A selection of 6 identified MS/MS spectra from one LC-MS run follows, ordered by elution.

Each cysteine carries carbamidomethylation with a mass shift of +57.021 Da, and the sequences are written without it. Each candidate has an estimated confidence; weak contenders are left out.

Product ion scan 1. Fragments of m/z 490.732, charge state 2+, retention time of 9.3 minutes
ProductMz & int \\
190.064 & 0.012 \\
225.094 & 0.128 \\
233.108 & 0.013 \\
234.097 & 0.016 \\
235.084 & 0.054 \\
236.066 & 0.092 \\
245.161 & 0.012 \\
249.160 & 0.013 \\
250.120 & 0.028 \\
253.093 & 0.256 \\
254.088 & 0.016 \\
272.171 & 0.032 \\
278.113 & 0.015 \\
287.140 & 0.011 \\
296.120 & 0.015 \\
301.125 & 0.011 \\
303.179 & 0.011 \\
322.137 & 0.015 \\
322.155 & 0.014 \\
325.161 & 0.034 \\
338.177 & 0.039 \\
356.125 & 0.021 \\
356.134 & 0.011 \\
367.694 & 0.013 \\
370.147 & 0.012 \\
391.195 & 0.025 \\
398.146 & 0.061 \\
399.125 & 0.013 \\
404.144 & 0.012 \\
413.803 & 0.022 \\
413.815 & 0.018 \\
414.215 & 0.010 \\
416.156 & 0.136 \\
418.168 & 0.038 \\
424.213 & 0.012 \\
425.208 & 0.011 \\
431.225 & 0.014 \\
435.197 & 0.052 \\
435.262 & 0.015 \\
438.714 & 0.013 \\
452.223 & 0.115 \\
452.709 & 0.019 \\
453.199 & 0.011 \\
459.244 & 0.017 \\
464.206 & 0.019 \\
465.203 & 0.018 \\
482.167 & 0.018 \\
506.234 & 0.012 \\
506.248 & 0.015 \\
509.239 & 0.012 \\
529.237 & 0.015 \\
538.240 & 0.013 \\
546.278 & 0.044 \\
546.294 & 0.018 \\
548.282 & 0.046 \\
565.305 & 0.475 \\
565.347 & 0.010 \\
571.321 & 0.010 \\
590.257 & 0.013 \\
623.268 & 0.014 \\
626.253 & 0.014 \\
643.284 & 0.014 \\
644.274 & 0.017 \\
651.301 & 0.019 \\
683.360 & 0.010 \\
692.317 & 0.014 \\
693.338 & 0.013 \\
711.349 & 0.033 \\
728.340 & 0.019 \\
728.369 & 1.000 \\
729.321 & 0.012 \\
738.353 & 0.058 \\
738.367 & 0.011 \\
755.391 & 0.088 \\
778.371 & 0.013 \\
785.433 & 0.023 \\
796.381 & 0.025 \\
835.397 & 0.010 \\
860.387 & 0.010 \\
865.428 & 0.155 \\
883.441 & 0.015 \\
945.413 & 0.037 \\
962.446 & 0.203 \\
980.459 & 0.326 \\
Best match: DHYLNYR (0.99)
Formula: C44H61N13O13
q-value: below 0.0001
Observed mass: 979.449 Da
Interpreted peaks: 225.094 (a2) | 235.084 (b2-H2O) | 250.120 (int(NY-CO)) | 253.093 (b2) | 278.113 (int(NY)) | 301.125 (int(HY)) | 338.177 (y2) | 391.195 (int(YLN)) | 398.146 (b3-H2O) | 414.215 (int(HYL)) | 416.156 (b3) | 435.197 (y3-NH3) | 452.223 (y3) | 529.237 (b4) | 548.282 (y4-NH3) | 565.305 (y4) | 626.253 (b5-NH3) | 643.284 (b5) | 711.349 (y5-NH3) | 728.369 (y5) | 865.428 (y6) | 980.459 (precursor)

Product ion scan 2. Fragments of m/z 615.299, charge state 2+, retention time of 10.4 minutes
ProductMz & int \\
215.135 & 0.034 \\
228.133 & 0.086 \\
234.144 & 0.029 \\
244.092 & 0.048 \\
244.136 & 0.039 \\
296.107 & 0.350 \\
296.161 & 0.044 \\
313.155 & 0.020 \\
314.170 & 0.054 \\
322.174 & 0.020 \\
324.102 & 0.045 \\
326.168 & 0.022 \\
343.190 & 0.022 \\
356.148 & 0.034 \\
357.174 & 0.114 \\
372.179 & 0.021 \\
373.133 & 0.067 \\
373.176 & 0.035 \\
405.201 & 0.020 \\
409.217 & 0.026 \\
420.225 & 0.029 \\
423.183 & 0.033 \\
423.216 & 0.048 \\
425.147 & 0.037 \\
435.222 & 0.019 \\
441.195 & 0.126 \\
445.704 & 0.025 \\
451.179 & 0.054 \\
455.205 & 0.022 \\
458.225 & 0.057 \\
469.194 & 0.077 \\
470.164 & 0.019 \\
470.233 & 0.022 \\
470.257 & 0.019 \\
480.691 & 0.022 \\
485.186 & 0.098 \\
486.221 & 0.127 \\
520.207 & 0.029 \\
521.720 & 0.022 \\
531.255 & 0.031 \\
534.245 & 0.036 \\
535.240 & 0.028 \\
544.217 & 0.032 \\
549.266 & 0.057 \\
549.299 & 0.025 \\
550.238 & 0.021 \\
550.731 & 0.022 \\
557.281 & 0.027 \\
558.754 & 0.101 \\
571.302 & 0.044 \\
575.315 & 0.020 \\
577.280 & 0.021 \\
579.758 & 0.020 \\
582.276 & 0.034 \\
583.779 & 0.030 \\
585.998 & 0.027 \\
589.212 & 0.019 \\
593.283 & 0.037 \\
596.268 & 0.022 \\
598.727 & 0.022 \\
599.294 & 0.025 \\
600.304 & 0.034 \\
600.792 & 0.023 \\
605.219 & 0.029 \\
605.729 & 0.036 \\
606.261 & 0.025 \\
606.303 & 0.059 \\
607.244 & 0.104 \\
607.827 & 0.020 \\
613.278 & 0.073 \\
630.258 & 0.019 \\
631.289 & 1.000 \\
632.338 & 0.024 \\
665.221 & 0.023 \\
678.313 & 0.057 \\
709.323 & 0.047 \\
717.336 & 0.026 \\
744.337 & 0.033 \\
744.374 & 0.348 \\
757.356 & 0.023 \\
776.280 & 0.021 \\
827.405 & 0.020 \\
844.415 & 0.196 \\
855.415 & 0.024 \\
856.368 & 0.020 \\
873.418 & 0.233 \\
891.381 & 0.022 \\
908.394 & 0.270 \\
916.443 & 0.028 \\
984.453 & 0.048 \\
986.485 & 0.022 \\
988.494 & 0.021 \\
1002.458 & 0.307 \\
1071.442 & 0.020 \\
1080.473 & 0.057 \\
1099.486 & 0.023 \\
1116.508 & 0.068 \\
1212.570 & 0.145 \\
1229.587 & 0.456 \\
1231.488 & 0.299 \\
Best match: INEELPEEEK (0.99)
Formula: C52H84N12O22
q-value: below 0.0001
Observed mass: 1228.583 Da
Interpreted peaks: 228.133 (b2) | 244.092 (int(NE)) | 357.174 (b3) | 373.133 (int(NEE)) | 405.201 (y3) | 458.225 (a4) | 469.194 (b4-NH3) | 485.186 (int(PEEE)) | 486.221 (b4) | 534.245 (y4) | 550.238 (y9-NH3(2+)) | 558.754 (y9(2+)) | 571.302 (a5) | 582.276 (b5-NH3) | 599.294 (b5) | 613.278 (y5-H2O) | 631.289 (y5) | 744.374 (y6) | 855.415 (y7-H2O) | 873.418 (y7) | 984.453 (y8-H2O) | 1002.458 (y8) | 1099.486 (y9-NH3) | 1116.508 (y9) | 1229.587 (precursor)

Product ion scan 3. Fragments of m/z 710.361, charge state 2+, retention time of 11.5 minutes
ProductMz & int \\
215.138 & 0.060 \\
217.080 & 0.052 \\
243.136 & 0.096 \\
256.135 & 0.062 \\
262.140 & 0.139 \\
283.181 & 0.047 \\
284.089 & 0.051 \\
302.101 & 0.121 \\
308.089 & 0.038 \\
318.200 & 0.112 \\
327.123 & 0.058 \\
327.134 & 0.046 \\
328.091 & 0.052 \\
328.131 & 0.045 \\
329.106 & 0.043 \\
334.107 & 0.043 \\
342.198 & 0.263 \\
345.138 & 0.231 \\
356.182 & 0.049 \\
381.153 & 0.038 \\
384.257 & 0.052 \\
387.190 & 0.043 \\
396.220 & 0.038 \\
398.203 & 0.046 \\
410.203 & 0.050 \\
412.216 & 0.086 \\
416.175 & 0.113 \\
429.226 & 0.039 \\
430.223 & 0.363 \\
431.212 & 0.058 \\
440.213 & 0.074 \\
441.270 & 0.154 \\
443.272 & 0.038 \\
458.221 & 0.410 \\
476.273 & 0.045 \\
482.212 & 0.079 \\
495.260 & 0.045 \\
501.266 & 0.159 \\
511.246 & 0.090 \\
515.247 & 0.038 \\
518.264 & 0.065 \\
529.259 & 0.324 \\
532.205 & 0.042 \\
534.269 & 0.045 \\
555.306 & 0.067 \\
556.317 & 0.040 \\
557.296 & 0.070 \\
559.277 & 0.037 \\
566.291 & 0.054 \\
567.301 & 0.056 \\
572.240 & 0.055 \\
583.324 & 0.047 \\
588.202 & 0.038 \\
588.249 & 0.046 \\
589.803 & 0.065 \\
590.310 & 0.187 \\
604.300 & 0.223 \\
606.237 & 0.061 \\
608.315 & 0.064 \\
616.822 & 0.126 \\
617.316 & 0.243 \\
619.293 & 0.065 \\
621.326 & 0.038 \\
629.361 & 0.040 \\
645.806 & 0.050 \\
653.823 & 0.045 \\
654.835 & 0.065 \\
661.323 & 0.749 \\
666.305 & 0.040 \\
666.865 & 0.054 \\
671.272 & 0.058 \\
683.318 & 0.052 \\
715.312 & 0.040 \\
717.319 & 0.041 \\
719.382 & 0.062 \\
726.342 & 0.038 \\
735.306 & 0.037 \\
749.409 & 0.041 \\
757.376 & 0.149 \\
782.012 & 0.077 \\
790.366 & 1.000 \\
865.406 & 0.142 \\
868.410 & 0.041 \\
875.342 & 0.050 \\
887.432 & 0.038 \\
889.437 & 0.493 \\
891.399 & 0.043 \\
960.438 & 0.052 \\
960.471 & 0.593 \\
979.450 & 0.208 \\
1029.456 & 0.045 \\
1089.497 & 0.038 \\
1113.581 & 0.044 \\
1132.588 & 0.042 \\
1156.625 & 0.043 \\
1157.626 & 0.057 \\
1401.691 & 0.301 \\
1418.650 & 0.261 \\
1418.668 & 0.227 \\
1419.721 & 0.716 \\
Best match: LEVVNM[Oxidation]QNTIDK (0.90)
Formula: C59H102N16O22S
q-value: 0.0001
Observed mass: 1418.707 Da
Interpreted peaks: 215.138 (a2) | 243.136 (b2) | 262.140 (y2) | 342.198 (b3) | 441.270 (b4) | 476.273 (y4) | 555.306 (b5) | 590.310 (y5) | 653.823 (y11(2+)) | 865.406 (y7) | 979.450 (y8) | 1113.581 (y10-CH4SO) | 1419.721 (precursor)

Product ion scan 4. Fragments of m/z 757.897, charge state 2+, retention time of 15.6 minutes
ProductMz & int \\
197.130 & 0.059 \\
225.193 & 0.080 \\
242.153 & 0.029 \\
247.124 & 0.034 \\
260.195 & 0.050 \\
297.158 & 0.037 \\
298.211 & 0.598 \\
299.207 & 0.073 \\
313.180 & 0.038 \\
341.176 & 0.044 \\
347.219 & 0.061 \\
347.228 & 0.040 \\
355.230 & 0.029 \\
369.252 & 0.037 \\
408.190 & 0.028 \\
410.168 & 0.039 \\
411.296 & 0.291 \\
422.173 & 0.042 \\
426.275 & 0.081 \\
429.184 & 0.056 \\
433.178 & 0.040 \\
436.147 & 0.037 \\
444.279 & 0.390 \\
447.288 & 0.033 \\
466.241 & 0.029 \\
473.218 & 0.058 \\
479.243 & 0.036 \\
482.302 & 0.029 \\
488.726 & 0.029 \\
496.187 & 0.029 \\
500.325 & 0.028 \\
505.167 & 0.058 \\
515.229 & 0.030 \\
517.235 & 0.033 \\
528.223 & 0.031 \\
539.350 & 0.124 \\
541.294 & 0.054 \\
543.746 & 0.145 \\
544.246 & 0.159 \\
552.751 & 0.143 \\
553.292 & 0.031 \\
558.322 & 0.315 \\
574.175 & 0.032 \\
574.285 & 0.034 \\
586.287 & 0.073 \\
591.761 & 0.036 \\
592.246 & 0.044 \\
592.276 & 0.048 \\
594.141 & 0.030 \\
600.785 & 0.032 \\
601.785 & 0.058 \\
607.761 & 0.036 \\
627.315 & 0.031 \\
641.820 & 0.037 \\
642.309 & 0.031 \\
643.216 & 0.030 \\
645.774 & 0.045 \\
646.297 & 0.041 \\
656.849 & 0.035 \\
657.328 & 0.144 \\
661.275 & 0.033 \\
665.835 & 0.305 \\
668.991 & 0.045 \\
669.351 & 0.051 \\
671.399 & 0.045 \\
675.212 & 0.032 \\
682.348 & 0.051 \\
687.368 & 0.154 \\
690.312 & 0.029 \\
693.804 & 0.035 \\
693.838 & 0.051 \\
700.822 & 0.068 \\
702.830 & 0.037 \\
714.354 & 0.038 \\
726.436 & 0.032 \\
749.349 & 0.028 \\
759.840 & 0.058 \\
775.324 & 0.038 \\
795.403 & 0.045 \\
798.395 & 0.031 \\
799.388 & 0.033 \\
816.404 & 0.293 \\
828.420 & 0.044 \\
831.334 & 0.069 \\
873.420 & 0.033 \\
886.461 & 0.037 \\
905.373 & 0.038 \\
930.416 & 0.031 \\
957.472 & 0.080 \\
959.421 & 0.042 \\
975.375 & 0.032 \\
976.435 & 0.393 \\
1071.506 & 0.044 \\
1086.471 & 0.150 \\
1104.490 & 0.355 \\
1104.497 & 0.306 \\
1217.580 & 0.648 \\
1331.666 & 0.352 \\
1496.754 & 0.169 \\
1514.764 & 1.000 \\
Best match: ALILQCEENPSLK (0.99)
Formula: C65H111N17O22S
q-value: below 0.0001
Observed mass: 1513.779 Da
Interpreted peaks: 260.195 (y2) | 298.211 (b3) | 347.228 (y3) | 355.230 (int(ILQ)) | 411.296 (b4) | 426.275 (y4-H2O) | 444.279 (y4) | 488.726 (y8(2+)) | 539.350 (b5) | 541.294 (y5-NH3) | 543.746 (y9-H2O(2+)) | 544.246 (y9-NH3(2+)) | 552.751 (y9(2+)) | 558.322 (y5) | 600.785 (y10-NH3(2+)) | 657.328 (y11-NH3(2+)) | 665.835 (y11(2+)) | 669.351 (y6-H2O) | 682.348 (b6-NH3) | 687.368 (y6) | 798.395 (y7-H2O) | 799.388 (y7-NH3) | 816.404 (y7) | 828.420 (b7) | 957.472 (b8) | 959.421 (y8-NH3) | 976.435 (y8) | 1071.506 (b9) | 1086.471 (y9-H2O) | 1104.497 (y9) | 1217.580 (y10)

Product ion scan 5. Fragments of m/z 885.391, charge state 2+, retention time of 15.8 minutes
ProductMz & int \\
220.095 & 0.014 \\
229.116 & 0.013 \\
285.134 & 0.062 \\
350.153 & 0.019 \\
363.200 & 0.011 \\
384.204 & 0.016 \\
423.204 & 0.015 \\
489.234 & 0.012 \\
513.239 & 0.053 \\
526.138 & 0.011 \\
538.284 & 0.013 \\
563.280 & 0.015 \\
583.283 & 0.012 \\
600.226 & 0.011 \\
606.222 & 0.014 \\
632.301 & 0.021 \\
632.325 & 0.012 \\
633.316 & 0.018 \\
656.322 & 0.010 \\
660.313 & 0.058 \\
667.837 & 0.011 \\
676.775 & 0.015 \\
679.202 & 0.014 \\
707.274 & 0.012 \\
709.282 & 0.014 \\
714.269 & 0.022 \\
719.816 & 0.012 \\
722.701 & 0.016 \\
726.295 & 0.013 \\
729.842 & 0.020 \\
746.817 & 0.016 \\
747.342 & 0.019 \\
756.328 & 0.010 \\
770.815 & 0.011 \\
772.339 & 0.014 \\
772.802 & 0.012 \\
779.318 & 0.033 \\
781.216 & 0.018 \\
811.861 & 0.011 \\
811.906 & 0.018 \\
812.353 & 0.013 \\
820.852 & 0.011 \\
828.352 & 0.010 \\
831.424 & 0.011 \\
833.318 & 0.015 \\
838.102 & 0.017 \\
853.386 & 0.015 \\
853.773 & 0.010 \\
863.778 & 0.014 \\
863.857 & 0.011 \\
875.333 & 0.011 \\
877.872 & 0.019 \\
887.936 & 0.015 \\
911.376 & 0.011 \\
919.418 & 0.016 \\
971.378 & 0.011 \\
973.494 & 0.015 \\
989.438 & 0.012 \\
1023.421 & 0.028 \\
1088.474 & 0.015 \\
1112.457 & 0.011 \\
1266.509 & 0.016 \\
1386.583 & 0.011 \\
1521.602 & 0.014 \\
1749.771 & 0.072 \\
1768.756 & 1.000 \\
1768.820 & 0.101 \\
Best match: FHVEFSPEDYENEK (0.90)
Formula: C80H108N18O28
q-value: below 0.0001
Observed mass: 1768.767 Da
Interpreted peaks: 285.134 (b2) | 384.204 (b3) | 513.239 (b4) | 660.313 (b5) | 747.342 (b6) | 779.318 (y6-H2O) | 811.861 (y13(2+)) | 1023.421 (y8) | 1088.474 (b9) | 1386.583 (y11)

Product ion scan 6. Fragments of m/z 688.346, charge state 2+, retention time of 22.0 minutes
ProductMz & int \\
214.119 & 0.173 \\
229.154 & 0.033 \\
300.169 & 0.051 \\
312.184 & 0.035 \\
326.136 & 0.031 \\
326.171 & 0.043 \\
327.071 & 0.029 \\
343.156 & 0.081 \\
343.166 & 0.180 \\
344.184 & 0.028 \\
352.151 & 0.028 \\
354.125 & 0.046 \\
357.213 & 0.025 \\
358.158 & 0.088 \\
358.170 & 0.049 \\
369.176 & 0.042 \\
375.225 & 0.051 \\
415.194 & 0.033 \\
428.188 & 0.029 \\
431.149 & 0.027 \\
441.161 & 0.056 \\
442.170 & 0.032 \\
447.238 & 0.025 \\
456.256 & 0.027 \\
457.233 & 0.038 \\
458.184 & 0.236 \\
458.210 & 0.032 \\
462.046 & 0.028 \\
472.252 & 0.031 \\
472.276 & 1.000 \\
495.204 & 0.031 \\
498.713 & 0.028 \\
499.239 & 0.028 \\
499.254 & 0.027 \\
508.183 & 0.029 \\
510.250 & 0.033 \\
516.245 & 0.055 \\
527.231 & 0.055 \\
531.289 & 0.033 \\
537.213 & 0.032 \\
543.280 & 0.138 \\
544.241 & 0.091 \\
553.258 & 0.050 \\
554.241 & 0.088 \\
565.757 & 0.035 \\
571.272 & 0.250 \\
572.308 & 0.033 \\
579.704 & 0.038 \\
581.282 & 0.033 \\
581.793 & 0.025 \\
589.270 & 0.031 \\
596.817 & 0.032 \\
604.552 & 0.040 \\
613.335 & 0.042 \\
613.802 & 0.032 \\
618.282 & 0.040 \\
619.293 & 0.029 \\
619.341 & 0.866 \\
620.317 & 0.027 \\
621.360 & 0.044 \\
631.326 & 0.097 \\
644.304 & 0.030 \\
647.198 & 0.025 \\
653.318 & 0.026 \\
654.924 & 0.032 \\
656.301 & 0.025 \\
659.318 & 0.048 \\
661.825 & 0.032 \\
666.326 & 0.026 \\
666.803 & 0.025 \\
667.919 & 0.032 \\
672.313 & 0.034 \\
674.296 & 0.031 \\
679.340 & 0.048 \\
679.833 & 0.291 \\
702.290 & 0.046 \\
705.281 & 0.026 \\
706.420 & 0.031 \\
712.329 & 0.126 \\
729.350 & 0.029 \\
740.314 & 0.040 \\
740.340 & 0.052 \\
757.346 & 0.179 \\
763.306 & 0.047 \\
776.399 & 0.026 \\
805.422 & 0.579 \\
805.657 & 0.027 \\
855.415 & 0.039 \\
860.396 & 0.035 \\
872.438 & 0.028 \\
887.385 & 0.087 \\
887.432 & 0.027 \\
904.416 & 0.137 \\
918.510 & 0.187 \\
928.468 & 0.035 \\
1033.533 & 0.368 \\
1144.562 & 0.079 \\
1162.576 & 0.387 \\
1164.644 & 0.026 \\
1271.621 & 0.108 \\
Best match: NVEDLWFPEVK (0.99)
Formula: C65H94N14O19
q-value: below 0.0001
Observed mass: 1374.677 Da
Interpreted peaks: 214.119 (b2) | 229.154 (y2-NH3) | 300.169 (int(LW)) | 326.136 (b3-NH3) | 326.171 (int(PEV)) | 343.166 (b3) | 357.213 (y3-H2O) | 358.158 (int(EDL)) | 375.225 (y3) | 415.194 (int(DLW)) | 441.161 (b4-NH3) | 447.238 (int(LWF)) | 458.184 (b4) | 472.276 (y4) | 543.280 (a5) | 544.241 (int(EDLW)) | 553.258 (b5-H2O) | 554.241 (b5-NH3) | 571.272 (b5) | 581.793 (y9(2+)) | 619.341 (y5) | 631.326 (y10(2+)) | 679.340 (precursor-H2O(2+)) | 679.833 (precursor-NH3(2+)) | 740.314 (b6-NH3) | 757.346 (b6) | 805.422 (y6) | 887.385 (b7-NH3) | 904.416 (b7) | 918.510 (y7) | 1033.533 (y8) | 1144.562 (y9-H2O) | 1162.576 (y9)

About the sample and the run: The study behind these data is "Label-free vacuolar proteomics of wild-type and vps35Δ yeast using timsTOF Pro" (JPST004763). The origin of the sample is Saccharomyces cerevisiae. Isolated vacuoles digested with the iST kit; label-free DDA-PASEF on a timsTOF Pro; searched against UniProt yeast with PEAKS Studio X at 1% FDR. Sample conditions: strain: BY4741; material: isolated vacuoles; genotype: vps35 deletion; time: stationary phase. The protein sample was treated with trypsin for digestion. Instrument used: timsTOF Pro.